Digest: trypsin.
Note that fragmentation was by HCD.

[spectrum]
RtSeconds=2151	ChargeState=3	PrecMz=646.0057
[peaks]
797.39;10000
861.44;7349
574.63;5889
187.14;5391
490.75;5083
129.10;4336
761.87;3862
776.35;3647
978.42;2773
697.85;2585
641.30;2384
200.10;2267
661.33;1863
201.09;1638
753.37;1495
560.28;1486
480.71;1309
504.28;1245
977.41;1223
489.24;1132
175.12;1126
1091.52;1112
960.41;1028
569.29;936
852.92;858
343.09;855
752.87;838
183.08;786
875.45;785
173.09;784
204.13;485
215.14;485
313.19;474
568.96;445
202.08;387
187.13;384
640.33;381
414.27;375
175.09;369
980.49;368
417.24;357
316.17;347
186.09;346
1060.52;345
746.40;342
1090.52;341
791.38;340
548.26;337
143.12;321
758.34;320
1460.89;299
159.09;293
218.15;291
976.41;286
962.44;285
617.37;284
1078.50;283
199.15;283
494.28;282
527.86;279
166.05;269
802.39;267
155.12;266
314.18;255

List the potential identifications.
- TIKAQIWDTAGQERYR, 0.99

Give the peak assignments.
159.09	imm. W
173.09	int. TA
175.12	y1
186.09	int. GQ
187.14	a2
200.10	int. AQ
215.14	b2
313.19	int. AQI
414.27	b4
490.75	y8++
494.28	y3
548.26	y9++
574.63	y14+++
640.33	parent-NH3+++
641.30	y10++
697.85	y11++
752.87	y12-H2O++
753.37	y12-NH3++
761.87	y12++
791.38	y6-NH3
797.39	y13++
852.92	y14-NH3++
861.44	y14++
980.49	y8
1078.50	y9-NH3